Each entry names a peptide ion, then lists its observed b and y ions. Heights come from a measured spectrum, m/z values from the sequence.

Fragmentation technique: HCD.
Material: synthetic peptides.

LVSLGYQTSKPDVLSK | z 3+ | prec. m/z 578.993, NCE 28
147.1128 3 y1
213.1598 20 b2
234.1448 5 y2
300.1918 3 b3
347.2289 2 y3
446.2973 3 y4
551.8088 2 y10^2
633.3405 4 y11^2
658.3770 5 y6
661.8512 23 y12^2
718.3932 9 y13^2
761.9092 100 y14^2
811.4434 9 y15^2
873.5040 2 y8
974.5517 4 y9
1102.6102 1 y10
1289.6736 1 b12
1322.6951 1 y12

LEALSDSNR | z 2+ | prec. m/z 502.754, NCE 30
175.1190 24 y1
243.1339 64 b2
314.1711 46 b3
346.1721 6 y6^2
376.1939 10 y3
491.2209 17 y4
578.2529 52 y5
691.3369 34 y6
762.3741 100 y7
891.4166 18 y8

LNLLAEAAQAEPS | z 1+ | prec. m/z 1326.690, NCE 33
106.0499 2 y1
203.1026 16 y2
228.1343 67 b2
332.1452 1 y3
341.2183 100 b3
454.3024 17 b4
525.3395 18 b5
531.2409 1 y5
654.3821 20 b6
725.4192 21 b7
796.4564 15 b8
924.5149 5 b9
995.5520 9 b10
1124.5946 1 b11

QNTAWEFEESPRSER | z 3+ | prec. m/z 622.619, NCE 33
175.1190 31 y1
243.1088 11 b2
322.6774 3 y5^2
344.1565 3 b3
366.1934 18 y6^2
391.1936 3 y3
415.1936 1 b4
430.7147 15 y7^2
495.2360 10 y8^2
568.7702 53 y9^2
633.2914 88 y10^2
644.3475 2 y5
726.3311 100 y11^2
731.3795 3 y6
761.8497 39 y12^2
812.3735 41 y13^2
860.4221 6 y7
869.3950 10 y14^2
989.4647 2 y8
1136.5331 1 y9

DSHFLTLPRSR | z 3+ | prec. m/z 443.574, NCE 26
175.1190 2 y1
203.0663 2 b2
258.1561 2 y4^2
314.6981 2 y5^2
340.1252 13 b3
365.2219 9 y6^2
421.7640 33 y7^2
487.1936 4 b4
495.2982 100 y8^2
515.3049 2 y4
563.8276 22 y9^2
600.2776 1 b5
607.3436 1 y10^2
701.3253 2 b6
729.4366 1 y6

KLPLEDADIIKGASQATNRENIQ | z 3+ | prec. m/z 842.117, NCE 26
147.0764 25 y1
242.1863 20 b2
260.1605 3 y2
581.3657 2 b5
644.8157 3 y12^2
647.3743 2 b12^2
659.3471 2 y5
696.3926 3 b6
708.8631 9 y13^2
726.4089 3 b14^2
765.4052 4 y14^2
773.3900 3 y6
821.9472 7 y15^2
874.4377 8 y7
879.4607 4 y16^2
914.9792 7 y17^2
945.4749 10 y8
972.4927 11 y18^2
995.5408 7 b9
1037.0140 17 y19^2
1073.5334 6 y9
1093.5560 11 y20^2
1108.6249 7 b10
1142.0824 100 y21^2
1160.5654 7 y10
1198.6244 7 y22^2
1231.6025 3 y11
1288.6240 9 y12

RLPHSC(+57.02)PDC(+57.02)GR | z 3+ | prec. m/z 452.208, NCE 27
175.1190 2 y1
232.1404 1 y2
252.6557 36 b4^2
270.1924 4 b2
296.1717 20 b5^2
302.6290 22 y5^2
367.2452 8 b3
376.1870 27 b6^2
382.6443 6 y6^2
392.1711 22 y3
426.1604 3 y7^2
482.2269 11 b8^2
494.6898 4 y8^2
504.3041 33 b4
507.1980 5 y4
543.2162 3 y9^2
562.2422 1 b9^2
590.7529 1 b10^2
591.3362 6 b5
599.7582 3 y10^2
604.2508 100 y5
751.3668 5 b6
764.2814 17 y6
851.3135 20 y7
988.3724 1 y8

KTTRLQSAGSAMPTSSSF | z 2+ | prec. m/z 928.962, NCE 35
166.0863 18 y1
253.1183 34 y2
340.1503 3 y3
427.1823 6 y4
487.2987 6 b4
515.7856 14 b10^2
551.3042 33 b11^2
616.8244 15 b12^2
625.2828 75 y6
665.3508 4 b13^2
715.8746 3 b14^2
728.4413 13 b6
756.3232 6 y7
815.4734 4 b7
886.5105 9 b8
943.5320 8 b9
1030.5640 6 b10
1101.6011 38 b11
1232.6416 100 b12

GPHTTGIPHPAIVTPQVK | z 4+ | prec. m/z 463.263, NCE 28
147.1128 2 y1
155.0815 2 b2
236.1499 19 y4^2
246.1812 6 y2
286.6738 7 y5^2
292.1404 4 b3
332.6743 1 b7^2
336.2080 1 y6^2
356.1858 5 b11^3
374.2398 4 y3
393.1881 2 b4
393.8805 1 b12^3
449.7301 8 b9^2
460.5858 3 b14^3
471.2926 98 y4
476.7949 2 y9^2
494.2358 2 b5
498.2565 2 b10^2
533.7751 36 b11^2
545.3244 1 y10^2
551.2573 8 b6
572.3402 34 y5
590.3171 100 b12^2
593.8508 11 y11^2
639.8513 57 b13^2
664.3413 6 b7
671.4086 6 y6
690.3751 4 b14^2
761.3940 1 b8
784.4927 1 y7
898.4530 5 b9
952.5826 11 y9

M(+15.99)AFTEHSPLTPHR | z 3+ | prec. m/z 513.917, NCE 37
156.5926 1 y2^2
175.1190 40 y1
205.1190 6 y3^2
219.0798 14 b2
312.1779 9 y2
312.1848 9 y5^2
360.7112 8 y6^2
366.1482 6 b3
367.1523 2 b6^2
409.2306 59 y3
459.1947 6 b8^2
472.7567 3 y8^2
510.2783 36 y4
587.8018 2 y10^2
596.2385 5 b5
623.3624 20 y5
661.3360 3 y11^2
720.4152 100 y6
807.4471 36 y7
944.5061 7 y8
1073.5487 2 y9